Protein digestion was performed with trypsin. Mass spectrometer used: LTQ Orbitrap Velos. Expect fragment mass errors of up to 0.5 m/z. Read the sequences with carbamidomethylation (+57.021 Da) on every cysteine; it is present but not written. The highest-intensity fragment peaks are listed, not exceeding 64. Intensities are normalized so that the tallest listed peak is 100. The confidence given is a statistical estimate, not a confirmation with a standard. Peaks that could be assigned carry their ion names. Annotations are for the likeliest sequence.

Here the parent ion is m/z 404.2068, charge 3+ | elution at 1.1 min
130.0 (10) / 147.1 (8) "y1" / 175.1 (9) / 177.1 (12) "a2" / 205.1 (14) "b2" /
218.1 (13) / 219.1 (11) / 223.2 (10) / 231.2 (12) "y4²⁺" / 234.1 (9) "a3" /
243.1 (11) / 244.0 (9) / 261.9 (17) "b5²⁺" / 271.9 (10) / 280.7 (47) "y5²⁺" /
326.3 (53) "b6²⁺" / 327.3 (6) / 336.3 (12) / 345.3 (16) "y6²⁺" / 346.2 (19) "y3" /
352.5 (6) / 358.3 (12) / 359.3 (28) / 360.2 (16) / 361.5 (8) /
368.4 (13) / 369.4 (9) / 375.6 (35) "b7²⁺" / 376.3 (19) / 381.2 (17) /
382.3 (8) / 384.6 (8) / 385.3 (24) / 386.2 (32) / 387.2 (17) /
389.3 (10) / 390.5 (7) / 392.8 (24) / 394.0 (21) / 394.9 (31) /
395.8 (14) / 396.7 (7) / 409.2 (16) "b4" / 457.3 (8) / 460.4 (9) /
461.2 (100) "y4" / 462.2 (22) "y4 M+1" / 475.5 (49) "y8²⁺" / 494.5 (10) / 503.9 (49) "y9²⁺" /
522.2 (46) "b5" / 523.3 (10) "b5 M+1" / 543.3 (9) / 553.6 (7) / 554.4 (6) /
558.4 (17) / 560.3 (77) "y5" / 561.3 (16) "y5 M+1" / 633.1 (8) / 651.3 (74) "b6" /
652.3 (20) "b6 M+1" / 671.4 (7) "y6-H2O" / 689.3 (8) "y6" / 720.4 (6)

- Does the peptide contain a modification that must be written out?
  Nope.

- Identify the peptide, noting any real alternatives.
  1) GFGFLEVDAQK - 0.99